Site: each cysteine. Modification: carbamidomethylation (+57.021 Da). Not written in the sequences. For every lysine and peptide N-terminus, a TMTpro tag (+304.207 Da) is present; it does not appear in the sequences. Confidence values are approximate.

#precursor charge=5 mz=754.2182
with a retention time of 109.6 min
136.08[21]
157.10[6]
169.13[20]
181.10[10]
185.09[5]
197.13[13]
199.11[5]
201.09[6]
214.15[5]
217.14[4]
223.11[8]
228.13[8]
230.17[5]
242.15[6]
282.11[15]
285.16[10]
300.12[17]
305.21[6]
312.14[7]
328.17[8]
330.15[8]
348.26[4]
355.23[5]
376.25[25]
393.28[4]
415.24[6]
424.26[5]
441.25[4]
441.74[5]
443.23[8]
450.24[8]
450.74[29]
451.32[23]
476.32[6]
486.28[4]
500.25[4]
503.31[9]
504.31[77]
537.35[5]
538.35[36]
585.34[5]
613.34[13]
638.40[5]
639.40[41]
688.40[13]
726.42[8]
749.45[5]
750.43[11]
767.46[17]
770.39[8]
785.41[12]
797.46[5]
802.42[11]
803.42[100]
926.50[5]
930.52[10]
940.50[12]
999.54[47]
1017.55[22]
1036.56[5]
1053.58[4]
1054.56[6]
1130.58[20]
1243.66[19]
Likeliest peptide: AQPSDPVMLPTMIGLLAEAGVQLLSYQTSK [0.90]
Formula: C156[13C]14H282N36[15N]4O50S2; Precursor mass error: +0.0 ppm; Intensity explained: 81%; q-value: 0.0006; From protein: D-3-phosphoglycerate dehydrogenase (Phgdh, O08651); Position in protein: 470-499; Species: Rattus norvegicus; Neutral mass: 3766.055 Da; Order taken from the database: P3-S4, P6-V7, P10-L24
Peaks accounted for:
451.32 y1
538.35 y2
639.40 y3
767.46 y4
930.52 y5
1017.55 y6
376.25 b1
504.31 b2
688.40 b4
803.42 b5
999.54 b7
1130.58 b8
1243.66 b9
749.45 y4-H2O
750.43 y4-NH3
785.41 b5-H2O
348.26 a1
476.32 a2
157.10 int(GV)
169.13 int(PV-CO)
181.10 int(PT-H2O)
185.09 int(PS)
197.13 int(PV)
199.11 int(PT)
201.09 int(AE)
214.15 int(QL-CO)
228.13 int(VQ)
242.15 int(QL)
282.11 int(PSD-H2O)
285.16 int(GVQ)
300.12 int(PSD)
312.14 int(PTM-H2O)
328.17 int(PVM)
330.15 int(PTM)
355.23 int(QLL)
415.24 int(MIGL)
441.25 int(PVML)
443.23 int(MLPT)
500.25 int(PTMIG)
613.34 int(PTMIGL)
136.08 immonium Y
305.21 whole tag

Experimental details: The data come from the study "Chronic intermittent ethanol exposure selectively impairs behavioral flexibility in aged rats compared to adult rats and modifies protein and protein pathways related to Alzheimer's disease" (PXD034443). Sample: Rattus norvegicus. Sample conditions: material: hippocampus; time: young adult (8 weeks old at start); tmt mix: ethanol gavage and water gavage rats; fraction: 4. Proteins were digested with trypsin. Instrument = Q Exactive HF.